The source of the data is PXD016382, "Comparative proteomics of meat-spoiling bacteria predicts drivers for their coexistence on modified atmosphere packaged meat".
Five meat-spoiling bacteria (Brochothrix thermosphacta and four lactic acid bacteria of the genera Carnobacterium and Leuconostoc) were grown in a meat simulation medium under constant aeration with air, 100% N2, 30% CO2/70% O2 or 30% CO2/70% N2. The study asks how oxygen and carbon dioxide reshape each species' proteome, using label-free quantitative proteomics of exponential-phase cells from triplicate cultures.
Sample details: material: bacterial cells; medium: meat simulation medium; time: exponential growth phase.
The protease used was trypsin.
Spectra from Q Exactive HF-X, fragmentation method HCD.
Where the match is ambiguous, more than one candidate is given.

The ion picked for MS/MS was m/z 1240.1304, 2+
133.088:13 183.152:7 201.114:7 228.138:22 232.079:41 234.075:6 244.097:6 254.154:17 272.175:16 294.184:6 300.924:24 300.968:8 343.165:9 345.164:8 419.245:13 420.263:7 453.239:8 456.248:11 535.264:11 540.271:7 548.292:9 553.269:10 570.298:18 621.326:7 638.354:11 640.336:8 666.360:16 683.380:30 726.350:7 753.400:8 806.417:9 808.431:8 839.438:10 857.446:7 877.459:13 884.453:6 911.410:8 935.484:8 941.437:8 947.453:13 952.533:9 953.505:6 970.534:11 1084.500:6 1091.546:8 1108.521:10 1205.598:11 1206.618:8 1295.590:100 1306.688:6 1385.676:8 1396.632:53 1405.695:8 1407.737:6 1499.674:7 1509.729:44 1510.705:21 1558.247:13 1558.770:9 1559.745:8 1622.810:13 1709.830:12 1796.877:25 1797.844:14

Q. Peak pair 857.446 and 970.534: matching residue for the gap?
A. Subtraction gives 113.088, which matches the residue mass of leucine or isoleucine (L/I) (113.084).

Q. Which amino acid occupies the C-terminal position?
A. R = arginine.

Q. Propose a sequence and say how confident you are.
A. LNVENISSIITPQEFMDEFPR
Confidence: confident, 99%

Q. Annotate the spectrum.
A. {"228.14": "b2", "244.10": "EN internal", "272.18": "y2", "343.17": "NVE internal", "419.25": "y3", "456.25": "b4", "548.29": "y4", "553.27": "b5-NH3", "570.30": "b5", "666.36": "b6-NH3", "683.38": "b6", "753.40": "b7-NH3", "839.44": "b8-H2O", "857.45": "b8", "941.44": "y7", "952.53": "b9-H2O", "953.51": "b9-NH3", "970.53": "b9", "1295.59": "y10", "1396.63": "y11", "1509.73": "y12", "1622.81": "y13", "1709.83": "y14", "1796.88": "y15"}

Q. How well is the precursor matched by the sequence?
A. The mass error is +14.6 ppm, as the calculated m/z is 1240.1123.

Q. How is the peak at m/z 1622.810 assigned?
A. m/z 1622.810 is identified as y13, representing the last 13 residues (IITPQEFMDEFPR), charge 1+.

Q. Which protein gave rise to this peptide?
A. asparagine synthase (glutamine-hydrolyzing) (asnB, A0AAW8RFJ6, Carnobacterium divergens), residues 309 to 329.

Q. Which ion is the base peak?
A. m/z 1295.590 = y10; the last 10 residues (PQEFMDEFPR), charge 1+.